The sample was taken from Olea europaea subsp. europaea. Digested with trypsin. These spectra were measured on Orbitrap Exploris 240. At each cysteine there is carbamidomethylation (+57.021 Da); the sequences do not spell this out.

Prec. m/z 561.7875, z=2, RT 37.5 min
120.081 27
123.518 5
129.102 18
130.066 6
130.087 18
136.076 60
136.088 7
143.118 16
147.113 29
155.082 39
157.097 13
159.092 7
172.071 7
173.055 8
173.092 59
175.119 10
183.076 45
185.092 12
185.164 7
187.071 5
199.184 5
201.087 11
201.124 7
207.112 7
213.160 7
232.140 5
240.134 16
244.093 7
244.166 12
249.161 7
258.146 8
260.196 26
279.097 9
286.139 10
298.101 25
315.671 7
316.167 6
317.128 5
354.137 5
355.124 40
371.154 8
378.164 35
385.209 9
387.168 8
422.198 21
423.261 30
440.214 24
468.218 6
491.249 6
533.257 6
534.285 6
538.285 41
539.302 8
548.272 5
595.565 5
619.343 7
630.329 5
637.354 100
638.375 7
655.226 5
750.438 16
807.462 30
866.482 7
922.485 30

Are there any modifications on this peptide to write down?
No, none.

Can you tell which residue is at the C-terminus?
Residue: lysine (K).

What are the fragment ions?
y1 +K 147.11
y2 +L 260.20
y3 +Y 423.26
y4 +D 538.29
y5 +V 637.35
y6 +I 750.44
y7 +G 807.46
y8 +D 922.49
b2 +EA 201.09
y1-H2O 129.10
y1-NH3 130.09
y5-H2O 619.34
b2-H2O 183.08
b3-H2O 298.10
b4-H2O 355.12
a2 173.09
int DG 173.06
int IV-CO 185.16
int AD 187.07
int IV 213.16
int ADG 244.09
int DY 279.10
int DGI 286.14
int VDY 378.16
int DGIV 385.21
int IVDY 491.25
Y immonium 136.08

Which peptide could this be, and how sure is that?
EADGIVDYLK (almost certain, 99%)

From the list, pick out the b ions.
b2.

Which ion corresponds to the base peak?
That's y5 at m/z 637.354, in other words the last 5 residues (VDYLK), charge 1+.